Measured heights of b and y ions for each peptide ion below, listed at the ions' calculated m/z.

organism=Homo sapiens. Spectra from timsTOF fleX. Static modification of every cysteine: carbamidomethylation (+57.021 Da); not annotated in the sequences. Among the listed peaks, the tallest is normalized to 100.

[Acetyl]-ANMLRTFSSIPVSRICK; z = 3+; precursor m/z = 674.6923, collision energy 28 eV
* m/z 430.245 (62) "y7++"
* m/z 486.787 (81) "y8++"
* m/z 525.755 (64) "b9++"
* m/z 576.329 (37) "y4"
* m/z 582.298 (47) "b10++"
* m/z 663.361 (64) "y5"
* m/z 762.429 (59) "y6"
* m/z 859.482 (100) "y7"
* m/z 972.566 (38) "y8"
* m/z 1050.504 (30) "b9"
* m/z 1163.588 (23) "b10"

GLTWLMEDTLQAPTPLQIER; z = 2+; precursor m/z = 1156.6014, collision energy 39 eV
* m/z 755.441 (51) "y6"
* m/z 953.541 (91) "y8"
* m/z 1024.579 (38) "y9"
* m/z 1152.637 (75) "y10"
* m/z 1160.566 (100) "b10"
* m/z 1288.624 (37) "b11"

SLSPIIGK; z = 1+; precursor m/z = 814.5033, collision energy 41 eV
* m/z 385.208 (95) "b4"
* m/z 430.302 (71) "y4"
* m/z 498.292 (97) "b5"
* m/z 527.355 (73) "y5"
* m/z 611.376 (100) "b6"
* m/z 614.387 (97) "y6"

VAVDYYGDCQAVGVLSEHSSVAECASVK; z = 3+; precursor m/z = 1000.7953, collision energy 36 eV
* m/z 333.213 (32) "y3"
* m/z 385.208 (51) "b4"
* m/z 548.271 (36) "b5"
* m/z 564.281 (29) "y5"
* m/z 652.301 (58) "y12++"
* m/z 695.817 (60) "y13++"
* m/z 711.335 (36) "b6"
* m/z 752.359 (100) "y14++"
* m/z 768.356 (25) "b7"
* m/z 830.404 (72) "y16++"
* m/z 979.486 (45) "y19++"
* m/z 1059.501 (62) "y20++"
* m/z 1145.526 (36) "y22++"
* m/z 1227.057 (48) "y23++"
* m/z 1242.510 (29) "b11"

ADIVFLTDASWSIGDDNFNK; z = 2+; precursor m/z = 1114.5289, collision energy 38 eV
* m/z 300.155 (61) "b3"
* m/z 659.376 (63) "b6"
* m/z 752.321 (100) "y6"
* m/z 809.342 (95) "y7"
* m/z 922.427 (49) "y8"
* m/z 946.488 (45) "b9"
* m/z 1009.458 (51) "y9"
* m/z 1306.631 (67) "b12"
* m/z 1569.682 (36) "y14"

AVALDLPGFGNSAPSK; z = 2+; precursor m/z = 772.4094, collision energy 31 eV
* m/z 242.150 (100) "b3"
* m/z 355.234 (54) "b4"
* m/z 489.267 (37) "y5"
* m/z 583.345 (40) "b6"
* m/z 864.421 (38) "y9"
* m/z 1055.552 (22) "b11"
* m/z 1074.558 (44) "y11"
* m/z 1189.585 (7) "y12"
* m/z 1302.669 (22) "y13"
* m/z 1310.674 (26) "b14"

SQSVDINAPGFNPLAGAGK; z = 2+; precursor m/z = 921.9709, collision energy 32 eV
* m/z 517.225 (84) "b5"
* m/z 613.367 (100) "y7"
* m/z 630.309 (78) "b6"
* m/z 744.352 (88) "b7"
* m/z 815.389 (78) "b8"
* m/z 931.500 (51) "y10"
* m/z 969.464 (13) "b10"
* m/z 1028.552 (57) "y11"
* m/z 1099.589 (45) "y12"
* m/z 1213.632 (100) "y13"
* m/z 1230.575 (62) "b12"
* m/z 1441.743 (82) "y15"
* m/z 1511.749 (72) "b15"

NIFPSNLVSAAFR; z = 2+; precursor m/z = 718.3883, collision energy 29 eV
* m/z 228.134 (100) "b2"
* m/z 375.203 (32) "b3"
* m/z 464.262 (43) "y4"
* m/z 551.294 (37) "y5"
* m/z 650.362 (72) "y6"
* m/z 763.446 (67) "y7"
* m/z 877.489 (28) "y8"
* m/z 964.521 (22) "y9"
* m/z 1061.574 (100) "y10"
* m/z 1208.642 (49) "y11"